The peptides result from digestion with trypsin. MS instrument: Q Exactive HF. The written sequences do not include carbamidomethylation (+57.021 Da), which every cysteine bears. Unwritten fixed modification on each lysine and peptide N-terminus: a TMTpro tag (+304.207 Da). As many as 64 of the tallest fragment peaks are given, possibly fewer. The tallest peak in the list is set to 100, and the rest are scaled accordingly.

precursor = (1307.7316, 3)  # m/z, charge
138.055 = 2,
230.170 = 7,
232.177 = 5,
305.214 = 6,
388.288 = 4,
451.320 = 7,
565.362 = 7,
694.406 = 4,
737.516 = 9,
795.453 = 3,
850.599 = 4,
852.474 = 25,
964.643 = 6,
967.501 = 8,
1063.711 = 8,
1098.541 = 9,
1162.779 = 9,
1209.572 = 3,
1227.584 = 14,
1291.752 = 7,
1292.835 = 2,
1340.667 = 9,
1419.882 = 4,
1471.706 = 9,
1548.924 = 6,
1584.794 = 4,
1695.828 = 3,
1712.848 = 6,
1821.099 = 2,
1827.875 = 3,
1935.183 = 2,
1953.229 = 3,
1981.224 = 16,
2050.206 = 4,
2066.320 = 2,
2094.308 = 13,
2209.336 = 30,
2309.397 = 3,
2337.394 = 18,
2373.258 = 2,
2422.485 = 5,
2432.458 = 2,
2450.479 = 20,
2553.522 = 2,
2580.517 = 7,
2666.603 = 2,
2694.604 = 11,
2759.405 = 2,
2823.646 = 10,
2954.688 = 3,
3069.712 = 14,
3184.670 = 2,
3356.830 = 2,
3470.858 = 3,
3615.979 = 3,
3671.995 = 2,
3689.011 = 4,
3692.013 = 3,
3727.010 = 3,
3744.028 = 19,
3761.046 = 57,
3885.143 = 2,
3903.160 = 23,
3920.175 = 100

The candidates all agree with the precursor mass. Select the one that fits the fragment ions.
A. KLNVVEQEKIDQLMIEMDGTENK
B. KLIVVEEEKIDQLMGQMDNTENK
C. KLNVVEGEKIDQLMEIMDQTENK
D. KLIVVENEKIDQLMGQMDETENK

A = KLNVVEQEKIDQLMIEMDGTENK. Number of matched b and y ions: 34 for A, 22 for B, 13 for C and 9 for D.

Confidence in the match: very high, 99%
Fragment ions: b11 (2209.336) | y5 (852.474) | b13 (2450.479) | b12 (2337.394) | b9 (1981.224) | b18 (3069.712) | y8 (1227.584) | b10 (2094.308) | b15 (2694.604) | b16 (2823.646) | y7 (1098.541) | b1 (737.516) | y10 (1471.706) | b5 (1162.779) | y9 (1340.667) | y6 (967.501) | b4 (1063.711) | y2 (565.362) | y1 (451.320) | tag ion (305.214) | y12 (1712.848) | b8 (1548.924) | b3 (964.643) | a13 (2422.485) | b2 (850.599) | y3 (694.406) | y11 (1584.794) | b7 (1419.882) | y13 (1827.875) | a12 (2309.397) | y12-NH3 (1695.828) | a9 (1953.229) | b22 (3470.858) | b17 (2954.688) | y8-H2O (1209.572) | y4 (795.453) | a10 (2066.320) | y15 (2373.258) | y18 (2759.405) | b21 (3356.830) | b13-H2O (2432.458) | y22 (3184.670) | a15 (2666.603)